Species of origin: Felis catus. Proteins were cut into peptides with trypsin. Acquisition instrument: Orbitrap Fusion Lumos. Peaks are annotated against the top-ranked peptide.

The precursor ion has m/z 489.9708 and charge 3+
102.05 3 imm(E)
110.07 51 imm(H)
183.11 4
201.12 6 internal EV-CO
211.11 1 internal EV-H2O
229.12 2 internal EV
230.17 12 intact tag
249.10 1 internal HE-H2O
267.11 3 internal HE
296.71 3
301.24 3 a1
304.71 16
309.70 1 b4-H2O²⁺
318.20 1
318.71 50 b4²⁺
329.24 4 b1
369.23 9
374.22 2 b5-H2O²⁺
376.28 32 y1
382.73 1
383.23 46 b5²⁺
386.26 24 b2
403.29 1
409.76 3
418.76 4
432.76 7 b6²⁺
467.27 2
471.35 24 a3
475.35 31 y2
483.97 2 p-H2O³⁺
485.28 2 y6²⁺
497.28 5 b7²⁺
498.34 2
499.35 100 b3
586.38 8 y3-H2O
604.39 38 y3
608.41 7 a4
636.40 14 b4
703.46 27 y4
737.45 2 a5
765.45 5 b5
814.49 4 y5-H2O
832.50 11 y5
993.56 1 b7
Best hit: [+229.1629]-VGLHEVEVK[+229.1629]
Confidence in the match: near certain, 99%
Modifications: a TMT 6/10/11-plex tag on the N-terminus and a TMT 6/10/11-plex tag on K9
Molecular formula: C61[13C]8H116N14[15N]2O18
Error: +2.9 ppm
Protein match: Complement C3 (C3, A0ABI8ASK7)
Location: 906-914
Taxon: Felis catus
Residues the ladder does not order: none